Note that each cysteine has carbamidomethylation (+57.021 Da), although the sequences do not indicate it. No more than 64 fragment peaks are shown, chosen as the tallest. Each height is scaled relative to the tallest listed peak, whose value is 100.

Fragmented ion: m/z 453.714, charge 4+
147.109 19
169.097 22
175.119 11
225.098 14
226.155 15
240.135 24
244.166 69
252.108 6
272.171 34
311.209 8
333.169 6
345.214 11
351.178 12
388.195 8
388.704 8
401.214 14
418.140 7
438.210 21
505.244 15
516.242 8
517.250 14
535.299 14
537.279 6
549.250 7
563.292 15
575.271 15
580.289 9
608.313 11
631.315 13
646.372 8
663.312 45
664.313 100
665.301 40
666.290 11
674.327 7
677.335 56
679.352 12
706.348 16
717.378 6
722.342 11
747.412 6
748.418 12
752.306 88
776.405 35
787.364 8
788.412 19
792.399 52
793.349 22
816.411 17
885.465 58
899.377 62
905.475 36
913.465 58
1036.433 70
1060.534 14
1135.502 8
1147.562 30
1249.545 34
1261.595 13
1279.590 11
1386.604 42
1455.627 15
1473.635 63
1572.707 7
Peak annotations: 244.166: y2, 345.214: y3, 505.244: y4, 752.306: y6, 899.377: y7, 1036.433: y8, 1135.502: y9, 1249.545: y10, 1386.604: y11, 1473.635: y12, 1572.707: y13, 169.097: b2, 240.135: b3, 563.292: b6, 677.335: b7, 776.405: b8, 388.704: b8^2, 913.465: b9, 1060.534: b10, 1147.562: b11, 226.155: y2-H2O, 1455.627: y12-H2O, 535.299: a6, 885.465: a9, 225.098: internal SH, 252.108: internal HN, 351.178: internal HNV, 438.210: internal VSHN
Proposed sequence: PAAVSHNVHFSCCTPK 99%
PTMs: only the fixed ones
Molecular formula: C77H118N24O23S2
Calculated mass: 1810.8243 Da
Intensity explained: 58%
Cleavages seen: 13 of 15
Protein match: Uncharacterized protein (g.23122, A0A1B6FGV6)
Precursor neutral mass: 1810.827 Da

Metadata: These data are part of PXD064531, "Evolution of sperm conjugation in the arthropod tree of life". Experimental condition: organism: Cuerna striata; material: spermatostyles (pooled from several males); extract: SDS-PAGE gel slice, in-gel tryptic digest; fraction: gel slice 4. Protease used: trypsin. The instrument used was Orbitrap Fusion Lumos.